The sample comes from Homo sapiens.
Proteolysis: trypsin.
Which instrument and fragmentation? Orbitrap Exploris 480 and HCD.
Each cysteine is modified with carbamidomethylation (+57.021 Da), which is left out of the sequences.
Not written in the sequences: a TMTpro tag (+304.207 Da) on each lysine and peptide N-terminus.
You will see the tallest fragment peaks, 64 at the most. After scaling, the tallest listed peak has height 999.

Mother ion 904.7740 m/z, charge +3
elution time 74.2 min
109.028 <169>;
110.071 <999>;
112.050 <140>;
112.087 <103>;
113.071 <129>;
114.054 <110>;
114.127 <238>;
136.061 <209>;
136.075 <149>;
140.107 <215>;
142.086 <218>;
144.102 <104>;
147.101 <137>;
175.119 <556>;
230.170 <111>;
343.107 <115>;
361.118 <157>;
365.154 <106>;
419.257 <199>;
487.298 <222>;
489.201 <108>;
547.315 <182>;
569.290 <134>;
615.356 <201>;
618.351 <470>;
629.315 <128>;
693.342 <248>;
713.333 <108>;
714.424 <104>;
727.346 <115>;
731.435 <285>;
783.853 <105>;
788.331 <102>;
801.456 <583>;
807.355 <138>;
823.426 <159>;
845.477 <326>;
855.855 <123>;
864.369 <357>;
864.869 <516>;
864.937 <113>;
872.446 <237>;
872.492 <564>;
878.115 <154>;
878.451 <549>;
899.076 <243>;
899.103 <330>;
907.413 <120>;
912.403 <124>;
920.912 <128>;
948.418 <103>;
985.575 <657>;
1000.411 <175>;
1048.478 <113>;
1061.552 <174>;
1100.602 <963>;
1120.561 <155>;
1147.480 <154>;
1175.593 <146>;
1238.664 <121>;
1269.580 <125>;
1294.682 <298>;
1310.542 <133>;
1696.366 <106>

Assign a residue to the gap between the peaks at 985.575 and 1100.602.
The separation is 115.027, consistent with aspartate (D) at residue mass 115.027.

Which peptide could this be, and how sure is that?
NQALNTDNY(ph)GHDLASVQALQR - near certain

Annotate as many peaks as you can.
* 175.12 = y1
* 487.30 = y4
* 615.36 = y5
* 714.42 = y6
* 801.46 = y7
* 872.49 = y8
* 985.58 = y9
* 1100.60 = y10
* 1294.68 = y12
* 419.26 = b1
* 547.32 = b2
* 618.35 = b3
* 731.44 = b4
* 845.48 = b5
* 1061.55 = b7
* 1175.59 = b8
* 864.37 = b12^2
* 920.91 = b13^2
* 855.86 = b12-NH3^2
* 912.40 = b13-NH3^2
* 899.10 = precursor-NH3^3
* 110.07 = imm H
* 112.09 = imm R-NH3
* 136.08 = imm Y
* 864.87 = b12^2 isotope